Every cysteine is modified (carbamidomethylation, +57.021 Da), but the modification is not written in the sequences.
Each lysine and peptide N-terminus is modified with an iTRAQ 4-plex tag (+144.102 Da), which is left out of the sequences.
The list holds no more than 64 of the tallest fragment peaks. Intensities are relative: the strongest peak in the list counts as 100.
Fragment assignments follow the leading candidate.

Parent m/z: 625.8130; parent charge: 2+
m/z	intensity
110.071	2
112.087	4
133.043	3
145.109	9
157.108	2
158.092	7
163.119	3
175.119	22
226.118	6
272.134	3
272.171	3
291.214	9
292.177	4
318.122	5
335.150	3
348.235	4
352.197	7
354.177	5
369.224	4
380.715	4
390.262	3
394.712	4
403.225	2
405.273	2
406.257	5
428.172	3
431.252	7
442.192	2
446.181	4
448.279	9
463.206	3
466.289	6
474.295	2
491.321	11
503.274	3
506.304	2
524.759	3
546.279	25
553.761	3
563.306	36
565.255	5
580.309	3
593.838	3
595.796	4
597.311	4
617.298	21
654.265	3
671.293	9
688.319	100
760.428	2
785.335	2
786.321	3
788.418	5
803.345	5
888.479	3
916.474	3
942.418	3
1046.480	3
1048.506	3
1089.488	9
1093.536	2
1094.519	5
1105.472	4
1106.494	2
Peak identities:
mz,ion
175.119,y1
335.150,y2
463.206,y3
688.319,y5
803.345,y6
292.177,b1
448.279,b2
563.306,b3
788.418,b5
394.712,b5^2
916.474,b6
157.108,y1-H2O
158.092,y1-NH3
318.122,y2-NH3
446.181,y3-NH3
671.293,y5-NH3
785.335,y6-H2O
786.321,y6-NH3
942.418,y7-NH3
431.252,b2-NH3
546.279,b3-NH3
888.479,a6
617.298,parent-NH3^2
226.118,PQ internal
272.134,RD internal
354.177,PQQ internal
112.087,imm(R-NH3)
133.043,imm(C(cam))
145.109,whole tag
Match: FRDPQQCR
Confidence in the match: 99%
Chemical formula: C49[13C]3H83N18[15N]O15S | Theoretical neutral mass: 1249.6108 Da | Matched intensity: 70% | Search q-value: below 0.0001 | Protein match: CMP-N-acetylneuraminate-beta-galactosamide-alpha-2,3-sialyltransferase 2 (St3gal2, Q11204) | Residues: 143-150 | Protein's organism: Mus musculus | Precursor neutral mass: 1249.611 Da | Residues whose order the peaks leave open: P4-Q5

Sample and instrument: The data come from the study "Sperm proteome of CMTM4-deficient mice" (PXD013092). The sample derives from Mus musculus. Sample conditions: material: sperm; itraq mix: Cmtm4 knockout and wild type. Protease: trypsin. Instrument: Q Exactive.